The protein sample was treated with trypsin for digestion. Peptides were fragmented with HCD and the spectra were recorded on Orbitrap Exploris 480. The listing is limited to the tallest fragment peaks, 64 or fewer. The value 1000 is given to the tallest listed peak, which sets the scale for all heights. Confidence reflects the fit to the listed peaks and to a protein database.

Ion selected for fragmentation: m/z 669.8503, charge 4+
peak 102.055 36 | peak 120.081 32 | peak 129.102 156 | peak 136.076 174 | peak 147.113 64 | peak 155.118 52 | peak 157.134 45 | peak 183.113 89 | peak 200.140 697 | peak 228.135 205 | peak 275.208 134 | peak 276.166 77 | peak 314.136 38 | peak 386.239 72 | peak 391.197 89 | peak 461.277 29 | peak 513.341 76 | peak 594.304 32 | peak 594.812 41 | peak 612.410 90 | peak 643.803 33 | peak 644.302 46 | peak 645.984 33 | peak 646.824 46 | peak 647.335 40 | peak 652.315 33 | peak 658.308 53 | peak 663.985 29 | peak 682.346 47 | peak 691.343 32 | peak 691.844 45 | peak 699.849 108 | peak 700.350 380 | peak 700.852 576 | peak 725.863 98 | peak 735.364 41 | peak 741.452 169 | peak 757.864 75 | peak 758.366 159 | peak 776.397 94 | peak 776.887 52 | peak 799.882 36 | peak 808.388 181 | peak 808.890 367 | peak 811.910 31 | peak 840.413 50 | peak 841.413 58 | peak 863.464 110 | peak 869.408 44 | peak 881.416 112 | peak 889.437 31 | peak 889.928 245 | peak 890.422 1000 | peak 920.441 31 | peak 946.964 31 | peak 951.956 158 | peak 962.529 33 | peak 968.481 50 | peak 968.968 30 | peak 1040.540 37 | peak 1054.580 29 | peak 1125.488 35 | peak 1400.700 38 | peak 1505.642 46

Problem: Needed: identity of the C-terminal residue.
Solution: Residue: lysine (K).

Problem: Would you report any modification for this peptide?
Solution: No modification to report.

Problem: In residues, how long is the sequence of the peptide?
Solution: 26 residues.

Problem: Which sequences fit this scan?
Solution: KALTVVEPTDATSATNDVSFDKPAAK [98%]

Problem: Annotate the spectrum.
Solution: {"y1": 147.113, "y4": 386.239, "y8": 863.464, "y9": 962.529, "y12++": 646.824, "y13++": 682.346, "y14++": 725.863, "y15++": 776.397, "y16++": 811.910, "y19++": 968.481, "y19+++": 645.984, "b2": 200.140, "b5": 513.341, "b6": 612.410, "b7": 741.452, "b10": 1054.580, "y1-H2O": 129.102, "b2-NH3": 183.113, "b9-H2O++": 461.277, "int(PTD)": 314.136, "int(FDK)": 391.197, "immonium E": 102.055, "immonium F": 120.081}

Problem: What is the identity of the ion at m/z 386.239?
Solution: The peak at m/z 386.239 is the ion y4, which here means the last 4 residues (PAAK), charge 1+.

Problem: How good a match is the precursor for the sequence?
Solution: m/z (calc) = 669.8486; error = +2.5 ppm.